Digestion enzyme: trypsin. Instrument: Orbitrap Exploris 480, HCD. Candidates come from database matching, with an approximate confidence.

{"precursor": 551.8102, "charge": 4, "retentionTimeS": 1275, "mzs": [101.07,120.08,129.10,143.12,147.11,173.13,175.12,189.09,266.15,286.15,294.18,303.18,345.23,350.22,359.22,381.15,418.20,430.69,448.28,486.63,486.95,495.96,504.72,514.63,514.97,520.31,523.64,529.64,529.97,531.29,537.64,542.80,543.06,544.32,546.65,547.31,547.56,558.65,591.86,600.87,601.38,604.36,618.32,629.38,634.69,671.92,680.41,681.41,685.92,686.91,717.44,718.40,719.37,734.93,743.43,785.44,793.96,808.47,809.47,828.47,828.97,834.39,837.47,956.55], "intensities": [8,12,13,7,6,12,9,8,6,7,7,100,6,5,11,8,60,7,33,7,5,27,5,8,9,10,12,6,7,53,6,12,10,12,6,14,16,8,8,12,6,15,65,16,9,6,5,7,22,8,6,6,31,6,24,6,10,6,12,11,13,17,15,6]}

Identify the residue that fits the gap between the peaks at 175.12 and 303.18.
Difference 128.06, in line with glutamine (Q) (residue mass 128.06).

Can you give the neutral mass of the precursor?
Computed: 2203.212 Da. Method: (m/z − 1.00728) × 4.

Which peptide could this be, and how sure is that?
VGRYKINQKLGLDTSLDQR (99%)

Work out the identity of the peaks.
303.18 y2, 618.32 y5, 418.20 y3, 531.29 y4, 719.37 y6, 495.96 b13^3+, 743.43 b13^2+, 685.92 b12^2+, 834.39 y7, 547.56 p-NH3^4+, 629.38 b11^2+, 604.36 b5, 837.47 b15^2+, 547.31 p-H2O^4+, 129.10 a2, 828.97 b15-H2O^2+ isotope, 600.87 b10^2+, 544.32 b9^2+, 828.47 b15-H2O^2+, 359.22 b6^2+, 793.96 b14^2+, 175.12 y1, 634.69 b17^3+, 189.09 internal TS, 591.86 b10-H2O^2+, 558.65 b15^3+, 101.07 Imm-Q, 286.15 y2-NH3, 717.44 b6, 785.44 b14-NH3^2+, 266.15 y4^2+, 529.64 b14^3+, 350.22 b6-H2O^2+

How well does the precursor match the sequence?
The calculated m/z is 551.8091, so the error is +2.0 ppm.

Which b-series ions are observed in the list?
b5, b6, b9, b10, b11, b12, b13, b14, b15 and b17.

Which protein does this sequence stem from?
DNA-directed RNA polymerase subunit beta (rpoB, B2UQY2), residues 332 to 350.